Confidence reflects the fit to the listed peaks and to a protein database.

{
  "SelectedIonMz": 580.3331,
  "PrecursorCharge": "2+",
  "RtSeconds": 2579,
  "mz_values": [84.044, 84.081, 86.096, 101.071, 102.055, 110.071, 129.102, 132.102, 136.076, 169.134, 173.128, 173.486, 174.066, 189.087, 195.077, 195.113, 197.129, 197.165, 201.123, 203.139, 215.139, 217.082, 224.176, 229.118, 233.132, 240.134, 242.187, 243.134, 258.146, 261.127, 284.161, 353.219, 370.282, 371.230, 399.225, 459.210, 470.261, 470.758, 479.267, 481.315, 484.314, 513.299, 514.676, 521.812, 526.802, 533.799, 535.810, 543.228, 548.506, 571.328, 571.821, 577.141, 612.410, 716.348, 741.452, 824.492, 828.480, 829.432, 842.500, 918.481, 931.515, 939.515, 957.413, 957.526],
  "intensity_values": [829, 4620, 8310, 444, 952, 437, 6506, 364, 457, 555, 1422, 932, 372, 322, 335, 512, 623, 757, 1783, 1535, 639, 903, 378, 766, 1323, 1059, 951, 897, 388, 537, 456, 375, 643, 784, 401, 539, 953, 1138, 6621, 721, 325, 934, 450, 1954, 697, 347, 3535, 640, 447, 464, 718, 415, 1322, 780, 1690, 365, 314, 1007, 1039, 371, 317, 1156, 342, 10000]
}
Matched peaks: y2 +IA 203.139, y8 918.481, b2 +KL 242.187, b3 +K 370.282, b5 +EL 612.410, b6 +E 741.452, b6^2+ 371.230, b7 +T 842.500, b8 +D 957.526, b8^2+ 479.267, b9^2+ +I 535.810, b2-18 224.176, b4-18 481.315, b7-18 824.492, b8-18 939.515, b8-18^2+ 470.261, b8-17^2+ 470.758, b9-18^2+ 526.802, prec-18^2+ 571.328, prec-17^2+ 571.821, TD-28 internal 189.087, DI-28 internal 201.123, EL-28 internal 215.139, TD internal 217.082, DI internal 229.118, KE-18 internal 240.134, EL internal 243.134, KE internal 258.146, LETD internal 459.210, LKEL internal 484.314, Imm-E-18 84.044, Imm-K-17 84.081, Imm-L/I 86.096, Imm-E 102.055
Call: KLKELETDIA
ID confidence: 99%
Mods: none; Theoretical neutral mass: 1158.6496 Da; Share of listed intensity explained: 70%; Bonds covered: 7 of 9

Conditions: The sample originates from Homo sapiens. HLA-I complexes from SK-N-MC/HLA-A*02:01 cells were immunoprecipitated (bb7.2 then w6/32) and acid-eluted. Peptides were fractionated on monolithic C18 RP-HPLC into pools, then analysed label-free on an Orbitrap Fusion. Conditions of this sample: run type: fraction series; strain: SK-N-MC expressing HLA-A*02:01; material: cells; health: Ewing sarcoma; treatment: interferon gamma; dose: 100 IU/mL; time: 24 h; extract: HLA class I peptides (bb7.2 immunoprecipitation); fraction: 6. Data were acquired on peptides that had not been treated with a protease. Fragmentation by HCD; spectra measured on Orbitrap Fusion.